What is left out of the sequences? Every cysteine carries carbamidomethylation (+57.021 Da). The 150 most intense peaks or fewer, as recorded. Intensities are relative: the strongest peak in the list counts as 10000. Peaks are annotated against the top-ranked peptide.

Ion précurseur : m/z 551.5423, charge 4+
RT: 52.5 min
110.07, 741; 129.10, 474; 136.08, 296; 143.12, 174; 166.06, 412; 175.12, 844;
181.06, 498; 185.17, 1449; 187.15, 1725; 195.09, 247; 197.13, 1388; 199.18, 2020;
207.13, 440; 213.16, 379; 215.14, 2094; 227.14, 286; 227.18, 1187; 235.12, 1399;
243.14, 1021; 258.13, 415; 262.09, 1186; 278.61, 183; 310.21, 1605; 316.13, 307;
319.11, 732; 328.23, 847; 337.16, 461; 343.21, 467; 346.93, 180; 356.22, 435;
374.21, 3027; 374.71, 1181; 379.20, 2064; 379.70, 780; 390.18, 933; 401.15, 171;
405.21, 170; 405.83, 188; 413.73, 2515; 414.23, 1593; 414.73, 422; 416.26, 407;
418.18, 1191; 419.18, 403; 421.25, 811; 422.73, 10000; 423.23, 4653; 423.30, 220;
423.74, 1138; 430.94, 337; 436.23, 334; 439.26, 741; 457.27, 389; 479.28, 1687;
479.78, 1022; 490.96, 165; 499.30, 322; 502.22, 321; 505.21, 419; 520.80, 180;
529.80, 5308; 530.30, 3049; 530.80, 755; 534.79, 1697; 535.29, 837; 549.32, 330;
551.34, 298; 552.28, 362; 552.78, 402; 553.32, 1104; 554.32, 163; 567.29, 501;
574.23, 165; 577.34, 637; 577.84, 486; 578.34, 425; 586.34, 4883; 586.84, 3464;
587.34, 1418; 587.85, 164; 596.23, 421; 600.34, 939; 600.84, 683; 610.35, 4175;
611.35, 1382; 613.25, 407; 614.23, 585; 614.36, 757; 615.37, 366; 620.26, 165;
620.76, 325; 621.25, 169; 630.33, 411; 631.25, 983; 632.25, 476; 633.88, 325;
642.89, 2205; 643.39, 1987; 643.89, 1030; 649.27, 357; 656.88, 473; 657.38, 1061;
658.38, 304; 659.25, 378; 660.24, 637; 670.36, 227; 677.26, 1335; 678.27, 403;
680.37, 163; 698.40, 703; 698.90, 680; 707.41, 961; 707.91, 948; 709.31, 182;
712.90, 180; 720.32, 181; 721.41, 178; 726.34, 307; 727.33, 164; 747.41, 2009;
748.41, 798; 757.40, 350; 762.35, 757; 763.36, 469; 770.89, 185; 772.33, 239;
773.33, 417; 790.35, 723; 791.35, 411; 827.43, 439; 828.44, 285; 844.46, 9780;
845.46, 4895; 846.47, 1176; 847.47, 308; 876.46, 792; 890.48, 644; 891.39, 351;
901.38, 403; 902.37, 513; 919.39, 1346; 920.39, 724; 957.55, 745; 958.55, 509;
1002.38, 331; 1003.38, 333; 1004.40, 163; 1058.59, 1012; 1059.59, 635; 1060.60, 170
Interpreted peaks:
175.12	y1
416.26	y3
553.32	y4
610.35	y5
747.41	y6
374.21	y6 2+
844.46	y7
422.73	y7 2+
957.55	y8
479.28	y8 2+
1058.59	y9
529.80	y9 2+
586.34	y10 2+
642.89	y11 2+
707.41	y12 2+
677.26	b7
790.35	b8
919.39	b9
827.43	y7-NH3
520.80	y9-H2O 2+
577.34	y10-H2O 2+
633.88	y11-H2O 2+
698.40	y12-H2O 2+
659.25	b7-H2O
660.24	b7-NH3
772.33	b8-H2O
773.33	b8-NH3
901.38	b9-H2O
902.37	b9-NH3
262.09	a2
319.11	a3
649.27	a7
762.35	a8
891.39	a9
187.15	int(IT-CO)
195.09	int(HG)
197.13	int(IT-H2O)
199.18	int(LI-CO)
207.13	int(PH-CO)
215.14	int(IT)
227.18	int(LI)
235.12	int(PH)
243.14	int(LE)
310.21	int(LIT-H2O)
328.23	int(LIT)
356.22	int(LEL)
436.23	int(GHQL)
110.07	imm(H)
374.71	y6 2+ M+1
423.23	y7 2+ M+1
423.74	y7 2+ M+2
479.78	y8 2+ M+1
530.30	y9 2+ M+1
530.80	y9 2+ M+2
554.32	y4 M+1
577.84	y10-H2O 2+ M+1
578.34	y10-H2O 2+ M+2
586.84	y10 2+ M+1
587.34	y10 2+ M+2
587.85	y10 2+ M+3
611.35	y5 M+1
643.39	y11 2+ M+1
643.89	y11 2+ M+2
678.27	b7 M+1
698.90	y12-H2O 2+ M+1
707.91	y12 2+ M+1
748.41	y6 M+1
763.36	a8 M+1
791.35	b8 M+1
828.44	y7-NH3 M+1
845.46	y7 M+1
846.47	y7 M+2
847.47	y7 M+3
920.39	b9 M+1
958.55	y8 M+1
1059.59	y9 M+1
1060.60	y9 M+2
Potential peptides:
#1 (+43.01)-N(+0.98)MGVSSGLELITLPHGHQLR (secure, 99%)
Mods: carbamylation on the N-terminus and deamidation on N1
Molecular formula: C94H155N29O30S
Calculated monoisotopic mass: 2202.1215 Da
Share of listed intensity explained: 75%
Cleavages seen: 12 of 19
From protein: Breast cancer anti-estrogen resistance protein 3 (BCAR3, O75815)
Position in protein: 576-595
Precursor neutral mass: 2202.140 Da
Order taken from the database: N1-G7, Q18-L19

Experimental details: Material from Homo sapiens was analysed. The peptides come from proteins digested with trypsin. Fragmentation: HCD.